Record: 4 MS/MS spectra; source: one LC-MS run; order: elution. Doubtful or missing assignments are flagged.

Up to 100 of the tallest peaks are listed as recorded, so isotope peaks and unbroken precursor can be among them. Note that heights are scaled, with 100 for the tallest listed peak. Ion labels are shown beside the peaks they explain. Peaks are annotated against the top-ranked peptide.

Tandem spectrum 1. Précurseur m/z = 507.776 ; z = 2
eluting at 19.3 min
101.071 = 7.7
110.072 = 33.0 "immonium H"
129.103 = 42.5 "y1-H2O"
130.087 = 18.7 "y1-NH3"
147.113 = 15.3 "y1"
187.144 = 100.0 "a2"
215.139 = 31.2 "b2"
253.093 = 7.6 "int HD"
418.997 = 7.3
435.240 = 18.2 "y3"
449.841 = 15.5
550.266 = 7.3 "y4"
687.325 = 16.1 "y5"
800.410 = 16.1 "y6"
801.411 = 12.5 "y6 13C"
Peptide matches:
1. TLLHDC(+57.02)KK: secure, 99%
Monoisotopic mass: 1013.5328 Da | Bond coverage: 5 of 7 | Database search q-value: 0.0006

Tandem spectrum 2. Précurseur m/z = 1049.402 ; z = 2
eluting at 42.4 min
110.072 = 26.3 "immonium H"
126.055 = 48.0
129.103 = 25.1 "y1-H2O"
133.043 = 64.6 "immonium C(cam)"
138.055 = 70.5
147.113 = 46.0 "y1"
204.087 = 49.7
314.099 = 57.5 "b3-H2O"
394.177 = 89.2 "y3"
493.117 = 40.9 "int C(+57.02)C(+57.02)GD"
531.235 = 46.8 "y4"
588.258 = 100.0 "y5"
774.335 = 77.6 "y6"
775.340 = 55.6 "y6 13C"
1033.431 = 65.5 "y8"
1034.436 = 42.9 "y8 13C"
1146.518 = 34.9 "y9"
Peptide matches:
1. DSEC(+57.02)C(+57.02)GDQLC(+57.02)VWGHC(+57.02)SK: probable, 90%
Monoisotopic mass: 2096.7809 Da | Bond coverage: 7 of 16 | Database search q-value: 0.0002 | From protein: Dickkopf-related protein 3 (DKK3, F6WE78)

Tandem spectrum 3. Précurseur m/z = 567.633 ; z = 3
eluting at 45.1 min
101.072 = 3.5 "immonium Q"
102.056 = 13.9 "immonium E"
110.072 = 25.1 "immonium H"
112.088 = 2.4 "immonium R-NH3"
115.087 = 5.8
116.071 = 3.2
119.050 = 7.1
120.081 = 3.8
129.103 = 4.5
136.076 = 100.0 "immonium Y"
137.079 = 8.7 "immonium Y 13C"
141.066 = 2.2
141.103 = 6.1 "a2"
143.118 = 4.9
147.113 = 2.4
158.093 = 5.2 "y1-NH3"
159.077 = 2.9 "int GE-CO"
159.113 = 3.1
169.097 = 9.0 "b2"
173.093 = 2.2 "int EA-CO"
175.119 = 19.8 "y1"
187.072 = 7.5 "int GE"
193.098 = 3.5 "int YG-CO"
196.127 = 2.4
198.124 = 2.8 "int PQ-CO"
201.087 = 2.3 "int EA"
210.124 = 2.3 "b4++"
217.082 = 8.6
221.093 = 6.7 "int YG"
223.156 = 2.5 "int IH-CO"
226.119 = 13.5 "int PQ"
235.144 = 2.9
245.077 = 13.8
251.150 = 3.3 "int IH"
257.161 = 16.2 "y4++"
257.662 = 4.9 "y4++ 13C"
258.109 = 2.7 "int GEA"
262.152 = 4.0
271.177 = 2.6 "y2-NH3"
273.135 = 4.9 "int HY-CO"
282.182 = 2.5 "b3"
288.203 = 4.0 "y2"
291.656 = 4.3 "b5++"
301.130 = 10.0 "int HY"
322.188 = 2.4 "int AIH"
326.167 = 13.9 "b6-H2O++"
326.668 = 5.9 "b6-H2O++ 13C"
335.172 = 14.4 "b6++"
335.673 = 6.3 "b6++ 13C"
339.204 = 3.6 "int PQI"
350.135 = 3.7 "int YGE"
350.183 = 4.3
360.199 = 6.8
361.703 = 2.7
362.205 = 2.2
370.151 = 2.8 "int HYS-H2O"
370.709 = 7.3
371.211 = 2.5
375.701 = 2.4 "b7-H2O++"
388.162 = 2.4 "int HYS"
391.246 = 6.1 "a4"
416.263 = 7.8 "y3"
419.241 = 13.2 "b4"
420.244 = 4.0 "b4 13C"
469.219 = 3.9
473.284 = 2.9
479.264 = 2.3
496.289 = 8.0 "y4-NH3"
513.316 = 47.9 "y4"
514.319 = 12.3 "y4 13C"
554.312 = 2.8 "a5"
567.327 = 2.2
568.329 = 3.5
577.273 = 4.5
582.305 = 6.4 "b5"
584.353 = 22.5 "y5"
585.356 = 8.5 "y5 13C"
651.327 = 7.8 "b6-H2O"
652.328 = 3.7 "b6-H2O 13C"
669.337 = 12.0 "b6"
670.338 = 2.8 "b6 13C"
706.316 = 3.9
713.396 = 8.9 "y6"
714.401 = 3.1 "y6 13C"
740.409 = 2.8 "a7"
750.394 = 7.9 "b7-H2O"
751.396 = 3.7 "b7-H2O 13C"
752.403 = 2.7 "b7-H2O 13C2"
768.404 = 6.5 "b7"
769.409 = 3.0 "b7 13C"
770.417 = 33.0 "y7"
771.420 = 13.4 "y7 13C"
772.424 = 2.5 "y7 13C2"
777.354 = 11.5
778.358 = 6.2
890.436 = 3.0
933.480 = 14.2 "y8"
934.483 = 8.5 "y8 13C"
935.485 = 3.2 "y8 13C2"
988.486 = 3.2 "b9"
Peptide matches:
1. PAIHYSVYGEAPQIR: probable, 90%
Monoisotopic mass: 1699.8682 Da | Bond coverage: 13 of 14

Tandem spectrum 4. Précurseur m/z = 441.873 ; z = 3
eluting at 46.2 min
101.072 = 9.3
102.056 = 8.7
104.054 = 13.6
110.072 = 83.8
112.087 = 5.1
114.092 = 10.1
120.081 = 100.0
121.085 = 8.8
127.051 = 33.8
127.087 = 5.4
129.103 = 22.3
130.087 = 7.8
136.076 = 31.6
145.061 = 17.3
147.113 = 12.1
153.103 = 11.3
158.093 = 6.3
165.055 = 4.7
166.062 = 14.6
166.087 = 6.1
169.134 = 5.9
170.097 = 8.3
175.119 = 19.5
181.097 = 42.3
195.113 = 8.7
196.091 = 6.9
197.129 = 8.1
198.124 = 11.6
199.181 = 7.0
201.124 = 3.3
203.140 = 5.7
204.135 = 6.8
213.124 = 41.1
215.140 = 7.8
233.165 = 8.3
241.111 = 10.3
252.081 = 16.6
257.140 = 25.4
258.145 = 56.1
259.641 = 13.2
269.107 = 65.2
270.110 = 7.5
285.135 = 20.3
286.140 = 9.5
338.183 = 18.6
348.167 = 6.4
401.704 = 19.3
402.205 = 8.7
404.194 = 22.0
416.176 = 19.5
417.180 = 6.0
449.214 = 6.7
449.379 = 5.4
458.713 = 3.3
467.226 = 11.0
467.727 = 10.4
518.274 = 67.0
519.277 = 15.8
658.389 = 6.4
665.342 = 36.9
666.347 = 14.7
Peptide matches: unidentified

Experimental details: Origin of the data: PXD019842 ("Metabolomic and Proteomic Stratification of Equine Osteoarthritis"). Species: Equus caballus. Sample details: material: synovial fluid; extract: ProteoMiner depleted. Protease for the digest: trypsin. The instrument was Q Exactive.